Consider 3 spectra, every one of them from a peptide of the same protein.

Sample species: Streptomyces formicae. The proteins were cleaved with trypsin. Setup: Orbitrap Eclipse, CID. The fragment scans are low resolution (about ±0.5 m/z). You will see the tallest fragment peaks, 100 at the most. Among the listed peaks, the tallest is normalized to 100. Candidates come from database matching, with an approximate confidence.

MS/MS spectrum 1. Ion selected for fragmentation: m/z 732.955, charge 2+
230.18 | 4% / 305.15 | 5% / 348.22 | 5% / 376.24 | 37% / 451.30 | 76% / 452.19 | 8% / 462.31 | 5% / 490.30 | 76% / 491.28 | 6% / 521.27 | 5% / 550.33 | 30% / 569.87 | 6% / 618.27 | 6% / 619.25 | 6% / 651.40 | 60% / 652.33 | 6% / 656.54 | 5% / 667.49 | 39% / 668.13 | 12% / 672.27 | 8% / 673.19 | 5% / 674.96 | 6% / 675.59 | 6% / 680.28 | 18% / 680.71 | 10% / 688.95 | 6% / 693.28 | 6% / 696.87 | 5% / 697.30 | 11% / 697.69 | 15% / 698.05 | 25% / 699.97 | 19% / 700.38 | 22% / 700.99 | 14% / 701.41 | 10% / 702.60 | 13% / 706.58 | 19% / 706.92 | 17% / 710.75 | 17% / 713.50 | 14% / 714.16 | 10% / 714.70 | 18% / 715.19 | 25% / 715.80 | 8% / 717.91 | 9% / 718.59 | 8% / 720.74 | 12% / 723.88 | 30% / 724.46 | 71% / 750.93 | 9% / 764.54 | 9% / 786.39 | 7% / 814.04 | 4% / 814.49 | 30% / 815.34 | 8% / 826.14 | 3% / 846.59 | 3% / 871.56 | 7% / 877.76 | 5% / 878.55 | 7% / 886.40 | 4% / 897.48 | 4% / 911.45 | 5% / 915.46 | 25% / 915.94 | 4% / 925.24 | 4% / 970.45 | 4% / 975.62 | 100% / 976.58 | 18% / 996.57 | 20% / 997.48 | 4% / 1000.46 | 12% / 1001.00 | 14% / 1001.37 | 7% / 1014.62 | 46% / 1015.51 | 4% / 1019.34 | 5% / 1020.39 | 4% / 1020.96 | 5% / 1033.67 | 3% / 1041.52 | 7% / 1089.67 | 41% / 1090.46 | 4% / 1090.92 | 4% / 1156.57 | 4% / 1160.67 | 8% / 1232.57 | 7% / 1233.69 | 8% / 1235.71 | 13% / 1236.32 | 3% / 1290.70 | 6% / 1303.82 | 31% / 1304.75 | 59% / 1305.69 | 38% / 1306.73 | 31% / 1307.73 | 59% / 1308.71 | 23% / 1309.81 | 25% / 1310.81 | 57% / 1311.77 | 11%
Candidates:
1) [TMTpro]-ANPNITVK[TMTpro] (prob. 0.99)
Identified fragments: a1+ 348.22; b1+ 376.24; y1+ 451.30; y1+ iso1 452.19; a2+ 462.31; b2+ 490.30; b2+ iso1 491.28; y2+ 550.33; y3+ 651.40; y3+ iso1 652.33; b4+ 701.41; prec-H2O++ 723.88; y4+ 764.54; b5+ 814.49; b5+ iso1 815.34; y5+ 878.55; b6-H2O+ 897.48; b6+ 915.46; y6+ 975.62; y6+ iso1 976.58; b7-H2O+ 996.57; b7+ 1014.62; b7+ iso1 1015.51; y7+ 1089.67

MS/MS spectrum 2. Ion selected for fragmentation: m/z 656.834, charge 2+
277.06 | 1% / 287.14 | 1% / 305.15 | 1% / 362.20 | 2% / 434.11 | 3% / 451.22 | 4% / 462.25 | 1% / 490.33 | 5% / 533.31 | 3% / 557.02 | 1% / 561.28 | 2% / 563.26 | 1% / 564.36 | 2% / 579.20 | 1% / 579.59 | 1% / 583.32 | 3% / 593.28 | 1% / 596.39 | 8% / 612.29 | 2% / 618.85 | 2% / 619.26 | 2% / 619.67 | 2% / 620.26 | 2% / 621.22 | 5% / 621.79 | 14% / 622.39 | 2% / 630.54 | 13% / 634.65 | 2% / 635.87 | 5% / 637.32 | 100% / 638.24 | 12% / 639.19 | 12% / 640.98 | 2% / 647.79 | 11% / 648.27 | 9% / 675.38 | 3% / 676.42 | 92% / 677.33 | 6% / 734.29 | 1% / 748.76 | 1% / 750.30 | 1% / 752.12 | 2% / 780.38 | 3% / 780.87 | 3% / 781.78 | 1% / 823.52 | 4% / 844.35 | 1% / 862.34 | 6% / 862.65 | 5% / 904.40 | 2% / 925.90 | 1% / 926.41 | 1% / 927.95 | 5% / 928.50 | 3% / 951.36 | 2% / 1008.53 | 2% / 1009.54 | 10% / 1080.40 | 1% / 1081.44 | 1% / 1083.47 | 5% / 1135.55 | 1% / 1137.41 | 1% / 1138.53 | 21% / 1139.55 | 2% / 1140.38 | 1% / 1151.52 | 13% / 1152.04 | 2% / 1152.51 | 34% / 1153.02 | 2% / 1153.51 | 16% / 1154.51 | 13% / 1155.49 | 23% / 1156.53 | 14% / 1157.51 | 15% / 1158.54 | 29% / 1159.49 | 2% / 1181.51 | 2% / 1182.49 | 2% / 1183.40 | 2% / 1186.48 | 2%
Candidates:
1) [TMTpro]-GQADWFER (prob. 0.99)
Identified fragments: y3+ 451.22; b2+ 490.33; a3+ 533.31; b3+ 561.28; y4-NH3+ 620.26; y4+ 637.32; y4+ iso1 638.24; prec-H2O++ 647.79; b4+ 676.42; b4+ iso1 677.33; y6+ 823.52; b5+ 862.34; y7+ 951.36; b6+ 1009.54; b7+ 1138.53; b7+ iso1 1139.55

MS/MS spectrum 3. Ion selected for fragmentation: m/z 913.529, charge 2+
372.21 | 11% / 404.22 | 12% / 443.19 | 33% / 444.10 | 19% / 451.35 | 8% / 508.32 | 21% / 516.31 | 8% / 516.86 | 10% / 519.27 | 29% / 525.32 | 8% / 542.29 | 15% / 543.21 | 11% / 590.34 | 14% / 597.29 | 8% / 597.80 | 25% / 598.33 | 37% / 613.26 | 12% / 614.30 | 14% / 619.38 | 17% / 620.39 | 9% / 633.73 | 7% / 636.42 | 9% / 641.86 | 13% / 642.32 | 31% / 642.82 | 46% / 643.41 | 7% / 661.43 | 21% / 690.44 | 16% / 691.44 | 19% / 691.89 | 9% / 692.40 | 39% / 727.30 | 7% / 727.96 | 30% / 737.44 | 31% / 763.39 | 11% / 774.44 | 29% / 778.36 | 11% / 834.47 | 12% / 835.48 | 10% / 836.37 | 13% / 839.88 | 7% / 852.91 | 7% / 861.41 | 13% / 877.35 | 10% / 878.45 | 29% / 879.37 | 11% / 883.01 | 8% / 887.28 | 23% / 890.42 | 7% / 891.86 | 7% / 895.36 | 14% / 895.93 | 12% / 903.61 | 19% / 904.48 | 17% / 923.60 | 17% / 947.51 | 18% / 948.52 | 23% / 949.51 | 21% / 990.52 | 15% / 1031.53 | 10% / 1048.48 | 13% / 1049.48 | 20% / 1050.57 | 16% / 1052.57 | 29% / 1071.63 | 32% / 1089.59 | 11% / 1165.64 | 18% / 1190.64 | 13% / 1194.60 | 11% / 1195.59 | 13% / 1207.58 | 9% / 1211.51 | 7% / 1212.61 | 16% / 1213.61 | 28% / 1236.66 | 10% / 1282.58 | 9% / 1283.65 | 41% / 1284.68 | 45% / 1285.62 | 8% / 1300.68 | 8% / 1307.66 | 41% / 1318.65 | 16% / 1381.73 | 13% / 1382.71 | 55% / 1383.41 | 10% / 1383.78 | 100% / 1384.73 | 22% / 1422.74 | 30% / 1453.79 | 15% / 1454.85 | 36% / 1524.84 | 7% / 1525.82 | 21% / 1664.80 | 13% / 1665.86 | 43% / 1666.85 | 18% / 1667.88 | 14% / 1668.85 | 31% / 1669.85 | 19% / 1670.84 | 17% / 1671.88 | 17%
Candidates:
1) [TMTpro]-VDAAIESVTQGK[TMTpro] (prob. 0.99)
Identified fragments: b1+ 404.22; y1+ 451.35; y2+ 508.32; b2+ 519.27; b3+ 590.34; y3+ 636.42; b4+ 661.43; y4+ 737.44; b5+ 774.44; y5+ 836.37; b6+ 903.61; y6+ 923.60; b7+ 990.52; y7+ 1052.57; b8-H2O+ 1071.63; b8+ 1089.59; y8+ 1165.64; b9+ 1190.64; y9+ 1236.66; b10-H2O+ 1300.68; y10+ 1307.66; b10+ 1318.65; y11+ 1422.74

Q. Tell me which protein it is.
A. N-Acetyl-D-glucosamine ABC transport system, sugar-binding protein (KY5_5199c, A0A291QFC3).

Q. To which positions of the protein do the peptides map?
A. ANPNITVK (61-68), GQADWFER (329-336), VDAAIESVTQGK (384-395).

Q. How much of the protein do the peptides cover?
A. Coverage by residue: 28 of 414 (7%).